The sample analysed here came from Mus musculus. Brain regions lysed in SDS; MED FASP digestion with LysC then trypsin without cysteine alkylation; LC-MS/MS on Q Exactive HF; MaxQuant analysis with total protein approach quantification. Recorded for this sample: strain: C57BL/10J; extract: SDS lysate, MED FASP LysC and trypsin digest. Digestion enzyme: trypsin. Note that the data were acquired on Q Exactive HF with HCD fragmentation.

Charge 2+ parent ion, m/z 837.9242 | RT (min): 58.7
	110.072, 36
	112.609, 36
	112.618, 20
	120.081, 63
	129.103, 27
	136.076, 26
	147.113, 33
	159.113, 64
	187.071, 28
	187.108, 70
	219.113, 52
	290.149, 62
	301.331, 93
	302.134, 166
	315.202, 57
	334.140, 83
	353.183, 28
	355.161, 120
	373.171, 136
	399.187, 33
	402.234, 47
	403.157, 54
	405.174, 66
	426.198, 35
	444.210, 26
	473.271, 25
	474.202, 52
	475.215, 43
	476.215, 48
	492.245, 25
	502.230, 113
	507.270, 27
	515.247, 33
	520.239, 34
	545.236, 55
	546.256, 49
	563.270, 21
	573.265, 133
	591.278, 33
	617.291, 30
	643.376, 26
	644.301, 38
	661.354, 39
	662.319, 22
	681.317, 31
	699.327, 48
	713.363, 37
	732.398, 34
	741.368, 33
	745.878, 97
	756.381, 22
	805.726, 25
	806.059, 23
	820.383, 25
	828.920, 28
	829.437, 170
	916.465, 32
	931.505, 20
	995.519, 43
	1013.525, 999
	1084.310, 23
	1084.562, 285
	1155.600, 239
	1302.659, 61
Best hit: SVDAFAAPSPASTASPAK
Confidence: firm, 99%
Modifications: none | Chemical formula: C73H115N19O26 | Precursor mass error: +4.6 ppm | Matched intensity: 76% | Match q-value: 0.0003 | Protein match: Clathrin coat assembly protein AP180 (Snap91, Q61548) | Protein positions: 613-630 | Protein's organism: Mus musculus | Measured neutral mass: 1673.834 Da | Order not fixed by the main ion series: S1-V2, P10-A11, S12-T13, P16-A17
Peak annotations:
y11 1013.53
y12 1084.56
y13 1155.60
y9 829.44
b3 302.13
b4 373.17
b6-H2O 573.27
b4-H2O 355.16
b5-H2O 502.23
internal DAF 334.14
b2 187.11
internal DAFA 405.17
a2 159.11
imm(F) 120.08
internal AFA 290.15
y14 1302.66
y3 315.20
internal AF 219.11
y4 402.23
y11-H2O 995.52
y7 661.35
b7-H2O 644.30
b5 520.24
y1 147.11
internal PASTAS 515.25
b6 591.28
y10 916.47
internal DA 187.07
parent-H2O^2 828.92
internal APSP 353.18
y11^2 507.27
y1-H2O 129.10
y5 473.27
a5 492.25
b7 662.32